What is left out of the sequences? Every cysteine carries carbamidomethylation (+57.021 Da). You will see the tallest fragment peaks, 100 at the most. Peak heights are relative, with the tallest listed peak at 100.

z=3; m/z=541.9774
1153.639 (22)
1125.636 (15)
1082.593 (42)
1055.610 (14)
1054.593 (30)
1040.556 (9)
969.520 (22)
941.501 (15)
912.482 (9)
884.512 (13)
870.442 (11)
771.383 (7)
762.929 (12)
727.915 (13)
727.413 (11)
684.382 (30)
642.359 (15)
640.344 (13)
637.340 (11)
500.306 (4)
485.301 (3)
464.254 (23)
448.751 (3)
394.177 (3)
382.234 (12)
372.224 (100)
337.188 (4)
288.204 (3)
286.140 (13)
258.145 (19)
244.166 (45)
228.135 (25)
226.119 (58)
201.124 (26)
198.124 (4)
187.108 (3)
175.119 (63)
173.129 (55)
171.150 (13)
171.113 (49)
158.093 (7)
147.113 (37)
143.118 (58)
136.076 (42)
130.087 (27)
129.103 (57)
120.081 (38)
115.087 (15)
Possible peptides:
  VAGLTGNRGDVVLPQK: secure
Elemental formula: C70H122N22O22
Theoretical neutral mass: 1622.9104 Da
Precursor mass error: -0.0 ppm
Matched intensity: 40%
Backbone bonds with an ion: 8 of 15
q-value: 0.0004
Precursor neutral mass: 1622.910 Da
Residues the ladder does not order: T5-G6, N7-V11, V12-L13, P14-Q15
Peaks accounted for:
y1+: 147.113
y3+: 372.224
y10+: 1125.636
y12++: 642.359
y14++: 727.413
y15++: 762.929
b2+: 171.113
b3+: 228.135
b11+: 1040.556
y1-H2O+: 129.103
y1-NH3+: 130.087
y2-NH3+: 258.145
a2+: 143.118
y14++ M+1: 727.915

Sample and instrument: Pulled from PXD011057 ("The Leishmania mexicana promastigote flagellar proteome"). Sample source (organism): Leishmania mexicana MHOM/GT/2001/U1103. Cleavage enzyme: trypsin. Instrument = Q Exactive.